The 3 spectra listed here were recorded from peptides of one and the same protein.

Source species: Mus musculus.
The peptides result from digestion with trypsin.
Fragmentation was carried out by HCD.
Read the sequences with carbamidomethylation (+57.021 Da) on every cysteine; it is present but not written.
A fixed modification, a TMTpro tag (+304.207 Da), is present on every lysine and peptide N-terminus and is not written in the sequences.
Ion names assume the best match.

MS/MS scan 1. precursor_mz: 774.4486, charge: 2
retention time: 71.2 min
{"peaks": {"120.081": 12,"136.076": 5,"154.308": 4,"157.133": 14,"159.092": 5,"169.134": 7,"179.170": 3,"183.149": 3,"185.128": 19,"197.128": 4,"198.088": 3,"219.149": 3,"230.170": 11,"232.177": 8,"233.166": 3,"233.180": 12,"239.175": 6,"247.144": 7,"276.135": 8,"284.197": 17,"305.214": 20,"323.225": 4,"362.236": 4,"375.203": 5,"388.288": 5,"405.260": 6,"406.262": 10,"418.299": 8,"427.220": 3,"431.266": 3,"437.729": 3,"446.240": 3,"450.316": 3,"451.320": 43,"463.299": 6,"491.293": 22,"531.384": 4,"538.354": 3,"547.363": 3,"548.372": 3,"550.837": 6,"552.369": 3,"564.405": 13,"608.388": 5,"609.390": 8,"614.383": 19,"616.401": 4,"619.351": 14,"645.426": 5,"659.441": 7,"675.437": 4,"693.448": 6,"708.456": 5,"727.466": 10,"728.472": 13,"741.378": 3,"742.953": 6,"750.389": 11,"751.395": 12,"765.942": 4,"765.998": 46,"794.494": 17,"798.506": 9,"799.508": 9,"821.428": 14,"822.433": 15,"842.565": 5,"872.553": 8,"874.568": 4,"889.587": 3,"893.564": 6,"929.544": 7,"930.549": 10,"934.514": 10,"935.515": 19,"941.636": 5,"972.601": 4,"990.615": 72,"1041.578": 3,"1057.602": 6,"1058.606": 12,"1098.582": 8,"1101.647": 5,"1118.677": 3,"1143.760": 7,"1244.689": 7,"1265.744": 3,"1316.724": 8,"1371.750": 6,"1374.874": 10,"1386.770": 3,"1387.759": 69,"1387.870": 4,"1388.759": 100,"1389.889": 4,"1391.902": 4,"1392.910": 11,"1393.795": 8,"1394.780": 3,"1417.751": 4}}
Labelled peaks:
451.320	y_1 +K
614.383	y_2 +Y
727.466	y_3 +L
798.506	y_4 +A
929.544	y_5 +M
1057.602	y_6 +Q
491.293	b_1 +W
619.351	b_2 +Q
750.389	b_3 +M
821.428	b_4 +A
934.514	b_5 +L
463.299	a_1
765.942	prec-17(2+)
136.076	Y immonium
159.092	W immonium
305.214	intact tag
Ranking: {"WQMALYK": "very high, 99%"}

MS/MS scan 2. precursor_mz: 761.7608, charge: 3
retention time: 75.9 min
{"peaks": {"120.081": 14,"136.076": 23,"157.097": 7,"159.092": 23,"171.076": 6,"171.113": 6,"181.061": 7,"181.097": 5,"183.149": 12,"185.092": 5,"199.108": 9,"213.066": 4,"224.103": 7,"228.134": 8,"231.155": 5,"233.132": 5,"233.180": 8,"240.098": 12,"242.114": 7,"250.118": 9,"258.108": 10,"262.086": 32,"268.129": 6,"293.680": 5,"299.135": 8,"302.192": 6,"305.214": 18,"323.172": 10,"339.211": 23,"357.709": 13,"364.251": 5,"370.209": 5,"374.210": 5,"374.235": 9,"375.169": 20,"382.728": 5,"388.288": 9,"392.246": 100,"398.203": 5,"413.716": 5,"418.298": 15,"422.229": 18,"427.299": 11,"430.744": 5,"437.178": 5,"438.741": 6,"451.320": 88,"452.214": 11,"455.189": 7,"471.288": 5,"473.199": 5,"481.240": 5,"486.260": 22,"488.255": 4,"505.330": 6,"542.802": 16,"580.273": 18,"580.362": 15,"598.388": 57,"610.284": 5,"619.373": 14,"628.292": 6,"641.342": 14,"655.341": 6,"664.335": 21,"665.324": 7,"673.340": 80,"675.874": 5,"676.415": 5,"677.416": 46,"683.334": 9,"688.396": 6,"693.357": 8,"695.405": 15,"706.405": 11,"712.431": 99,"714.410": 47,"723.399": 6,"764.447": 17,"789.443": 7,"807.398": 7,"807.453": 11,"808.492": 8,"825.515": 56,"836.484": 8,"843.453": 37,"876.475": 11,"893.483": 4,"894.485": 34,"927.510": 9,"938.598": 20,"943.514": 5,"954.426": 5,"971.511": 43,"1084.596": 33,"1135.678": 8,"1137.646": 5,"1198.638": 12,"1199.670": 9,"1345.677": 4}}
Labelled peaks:
451.320	y_1 +K
598.388	y_2 +F
712.431	y_3 +N
825.515	y_4 +L
938.598	y_5 +L
1199.670	y_7 +NM(+15.99)
392.246	b_1 +S
714.410	b_4 +PPQ
843.453	b_5 +E
971.511	b_6 +Q
1084.596	b_7 +I
1198.638	b_8 +N
1345.677	b_9 +M(+15.99)
695.405	y_3-17
808.492	y_4-17
1135.678	y_7-64
471.288	b_2-18
364.251	a_1
943.514	a_6
228.134	internal IN
240.098	internal QE-18
258.108	internal QE
262.086	internal NM(+15.99)
323.172	internal PPQ
374.210	internal M(+15.99)LL
375.169	internal INM(+15.99)
452.214	internal PPQE
488.255	internal INM(+15.99)L
580.273	internal PPQEQ
693.357	internal PPQEQI
120.081	F immonium
305.214	intact tag
Ranking: {"SPPQEQINM(+15.99)LLNFK": "very high, 99%"}

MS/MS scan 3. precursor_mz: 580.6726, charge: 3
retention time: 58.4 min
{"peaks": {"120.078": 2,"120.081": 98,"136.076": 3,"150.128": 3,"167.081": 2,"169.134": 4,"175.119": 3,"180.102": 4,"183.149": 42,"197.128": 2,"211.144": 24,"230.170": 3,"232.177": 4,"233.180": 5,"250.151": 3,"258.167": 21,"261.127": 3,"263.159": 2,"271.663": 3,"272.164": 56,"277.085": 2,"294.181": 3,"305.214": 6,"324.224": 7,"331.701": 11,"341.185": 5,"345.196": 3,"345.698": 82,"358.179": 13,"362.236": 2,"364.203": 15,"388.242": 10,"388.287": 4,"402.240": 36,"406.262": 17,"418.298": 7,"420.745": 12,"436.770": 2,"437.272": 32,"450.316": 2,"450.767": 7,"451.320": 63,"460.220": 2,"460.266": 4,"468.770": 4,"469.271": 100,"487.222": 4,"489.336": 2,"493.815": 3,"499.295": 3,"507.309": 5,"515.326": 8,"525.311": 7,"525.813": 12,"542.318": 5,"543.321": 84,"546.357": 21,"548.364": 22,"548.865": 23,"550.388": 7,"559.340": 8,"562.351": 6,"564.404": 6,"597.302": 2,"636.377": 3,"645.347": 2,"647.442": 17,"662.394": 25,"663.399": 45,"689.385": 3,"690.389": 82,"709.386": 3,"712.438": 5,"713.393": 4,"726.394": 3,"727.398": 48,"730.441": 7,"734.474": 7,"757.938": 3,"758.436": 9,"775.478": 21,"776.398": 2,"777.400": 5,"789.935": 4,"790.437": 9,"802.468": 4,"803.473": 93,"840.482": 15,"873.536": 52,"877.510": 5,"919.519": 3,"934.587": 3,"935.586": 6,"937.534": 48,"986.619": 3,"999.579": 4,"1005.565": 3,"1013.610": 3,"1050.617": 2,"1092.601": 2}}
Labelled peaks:
451.320	y_1 +K
727.398	y_3 +M(+15.99)E
364.203	y_3(2+)
840.482	y_4 +L
420.745	y_4(2+)
937.534	y_5 +P
469.271	y_5(2+)
1050.617	y_6 +L
525.813	y_6(2+)
406.262	b_1 +T
543.321	b_2 +H
272.164	b_2(2+)
690.389	b_3 +F
345.698	b_3(2+)
803.473	b_4 +L
402.240	b_4(2+)
450.767	b_5(2+) +P
1013.610	b_6 +L
507.309	b_6(2+)
645.347	b_8(2+) +M(+15.99)E
562.351	y_2-18
663.399	y_3-64
709.386	y_3-18
873.536	y_5-64
919.519	y_5-18
437.272	y_5-64(2+)
460.266	y_5-18(2+)
986.619	y_6-64
493.815	y_6-64(2+)
525.311	b_2-18
263.159	b_2-18(2+)
515.326	a_2
662.394	a_3
775.478	a_4
559.340	prec-64(3+)
183.149	internal LP-28
211.144	internal LP
261.127	internal LM(+15.99)
277.085	internal M(+15.99)E
358.179	internal PLM(+15.99)
487.222	internal PLM(+15.99)E
120.081	F immonium
305.214	intact tag
Ranking: {"THFLPLM(+15.99)EK": "very high, 99%"}

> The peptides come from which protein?
Ryanodine receptor 2 (Ryr2, E9Q401).